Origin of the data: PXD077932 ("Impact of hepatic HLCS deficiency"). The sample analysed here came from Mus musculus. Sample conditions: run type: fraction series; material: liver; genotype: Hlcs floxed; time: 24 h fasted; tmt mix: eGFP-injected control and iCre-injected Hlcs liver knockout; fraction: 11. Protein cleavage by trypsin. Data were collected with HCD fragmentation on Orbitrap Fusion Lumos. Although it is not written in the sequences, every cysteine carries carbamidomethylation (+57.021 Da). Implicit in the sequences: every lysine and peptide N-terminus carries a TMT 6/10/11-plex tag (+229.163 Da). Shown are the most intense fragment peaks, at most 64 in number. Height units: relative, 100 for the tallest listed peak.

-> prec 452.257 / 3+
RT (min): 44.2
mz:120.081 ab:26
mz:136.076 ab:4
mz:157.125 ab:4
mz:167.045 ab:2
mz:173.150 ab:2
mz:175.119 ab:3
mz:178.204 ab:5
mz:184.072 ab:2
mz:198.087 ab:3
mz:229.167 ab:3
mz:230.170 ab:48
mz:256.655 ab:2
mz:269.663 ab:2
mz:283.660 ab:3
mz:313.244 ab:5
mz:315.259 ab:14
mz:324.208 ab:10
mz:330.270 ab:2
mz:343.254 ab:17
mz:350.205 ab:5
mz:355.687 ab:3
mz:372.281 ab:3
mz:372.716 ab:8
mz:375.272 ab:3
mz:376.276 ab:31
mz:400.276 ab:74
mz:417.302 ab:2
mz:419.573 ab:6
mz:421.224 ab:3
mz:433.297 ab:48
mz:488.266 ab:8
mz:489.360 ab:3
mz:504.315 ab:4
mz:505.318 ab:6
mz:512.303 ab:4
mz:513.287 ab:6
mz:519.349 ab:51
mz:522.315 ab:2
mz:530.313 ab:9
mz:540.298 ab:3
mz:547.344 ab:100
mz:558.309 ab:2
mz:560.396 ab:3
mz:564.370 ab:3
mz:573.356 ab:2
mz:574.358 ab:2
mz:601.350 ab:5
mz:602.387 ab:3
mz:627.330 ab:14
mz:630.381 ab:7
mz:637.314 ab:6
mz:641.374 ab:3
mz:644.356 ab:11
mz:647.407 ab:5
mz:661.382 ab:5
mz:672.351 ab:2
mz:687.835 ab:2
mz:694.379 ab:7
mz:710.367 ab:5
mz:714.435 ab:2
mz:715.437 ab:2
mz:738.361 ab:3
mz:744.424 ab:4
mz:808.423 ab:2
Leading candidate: IGFM[Oxidation]NNGK (prob. 99%)
Modified residues: oxidation on M4
Calculated mass: 1353.7481 Da
Organism: Mus musculus
Interpreted peaks:
mz:120.081 ab:26 = imm F
mz:136.076 ab:4 = ?
mz:157.125 ab:4 = ?
mz:167.045 ab:2 = ?
mz:173.150 ab:2 = ?
mz:175.119 ab:3 = ?
mz:178.204 ab:5 = ?
mz:184.072 ab:2 = ?
mz:198.087 ab:3 = ?
mz:229.167 ab:3 = ?
mz:230.170 ab:48 = whole tag
mz:256.655 ab:2 = ?
mz:269.663 ab:2 = ?
mz:283.660 ab:3 = ?
mz:313.244 ab:5 = ?
mz:315.259 ab:14 = a1+
mz:324.208 ab:10 = ?
mz:330.270 ab:2 = ?
mz:343.254 ab:17 = b1+
mz:350.205 ab:5 = ?
mz:355.687 ab:3 = ?
mz:372.281 ab:3 = a2+
mz:372.716 ab:8 = ?
mz:375.272 ab:3 = ?
mz:376.276 ab:31 = y1+
mz:400.276 ab:74 = b2+
mz:417.302 ab:2 = ?
mz:419.573 ab:6 = ?
mz:421.224 ab:3 = ?
mz:433.297 ab:48 = y2+
mz:488.266 ab:8 = ?
mz:489.360 ab:3 = ?
mz:504.315 ab:4 = ?
mz:505.318 ab:6 = ?
mz:512.303 ab:4 = ?
mz:513.287 ab:6 = ?
mz:519.349 ab:51 = a3+
mz:522.315 ab:2 = ?
mz:530.313 ab:9 = y3-NH3+
mz:540.298 ab:3 = ?
mz:547.344 ab:100 = b3+
mz:558.309 ab:2 = ?
mz:560.396 ab:3 = ?
mz:564.370 ab:3 = ?
mz:573.356 ab:2 = ?
mz:574.358 ab:2 = ?
mz:601.350 ab:5 = ?
mz:602.387 ab:3 = ?
mz:627.330 ab:14 = ?
mz:630.381 ab:7 = b4-CH4SO+
mz:637.314 ab:6 = ?
mz:641.374 ab:3 = ?
mz:644.356 ab:11 = y4-NH3+
mz:647.407 ab:5 = ?
mz:661.382 ab:5 = y4+
mz:672.351 ab:2 = ?
mz:687.835 ab:2 = ?
mz:694.379 ab:7 = b4+
mz:710.367 ab:5 = ?
mz:714.435 ab:2 = ?
mz:715.437 ab:2 = ?
mz:738.361 ab:3 = ?
mz:744.424 ab:4 = y5-CH4SO+
mz:808.423 ab:2 = b5+